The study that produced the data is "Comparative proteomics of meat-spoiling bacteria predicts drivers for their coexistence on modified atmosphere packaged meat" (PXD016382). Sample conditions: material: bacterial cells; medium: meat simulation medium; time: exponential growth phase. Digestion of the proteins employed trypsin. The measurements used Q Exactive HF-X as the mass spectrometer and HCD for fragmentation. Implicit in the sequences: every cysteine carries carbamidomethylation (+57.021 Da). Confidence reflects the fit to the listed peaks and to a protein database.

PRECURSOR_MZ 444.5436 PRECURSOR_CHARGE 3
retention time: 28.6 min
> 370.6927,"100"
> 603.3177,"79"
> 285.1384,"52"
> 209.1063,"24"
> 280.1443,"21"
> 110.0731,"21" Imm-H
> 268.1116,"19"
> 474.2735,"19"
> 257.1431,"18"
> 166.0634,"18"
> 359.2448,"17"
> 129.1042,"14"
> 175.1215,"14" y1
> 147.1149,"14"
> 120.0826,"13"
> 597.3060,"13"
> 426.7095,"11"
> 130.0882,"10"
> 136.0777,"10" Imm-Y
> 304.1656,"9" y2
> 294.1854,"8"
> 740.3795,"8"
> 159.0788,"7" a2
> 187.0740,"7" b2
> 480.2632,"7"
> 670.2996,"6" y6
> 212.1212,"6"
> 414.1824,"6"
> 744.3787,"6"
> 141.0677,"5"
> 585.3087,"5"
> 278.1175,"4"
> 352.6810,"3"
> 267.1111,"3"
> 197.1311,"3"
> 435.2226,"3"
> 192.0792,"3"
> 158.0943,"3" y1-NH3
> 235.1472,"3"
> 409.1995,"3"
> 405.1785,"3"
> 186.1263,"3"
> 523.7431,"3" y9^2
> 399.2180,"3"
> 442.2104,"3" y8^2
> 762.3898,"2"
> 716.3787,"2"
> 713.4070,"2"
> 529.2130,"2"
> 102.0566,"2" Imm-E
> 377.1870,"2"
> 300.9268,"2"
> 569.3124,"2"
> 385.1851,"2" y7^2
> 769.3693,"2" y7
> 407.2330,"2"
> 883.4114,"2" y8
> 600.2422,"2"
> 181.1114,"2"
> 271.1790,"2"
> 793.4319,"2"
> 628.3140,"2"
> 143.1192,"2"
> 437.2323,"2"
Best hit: GEVYNVGGHN(deam)ER
Estimated confidence: highly likely, 85%
Close rivals: none of these, less likely, 15%
Modified residues: deamidation on N10
Share of listed intensity explained: 14%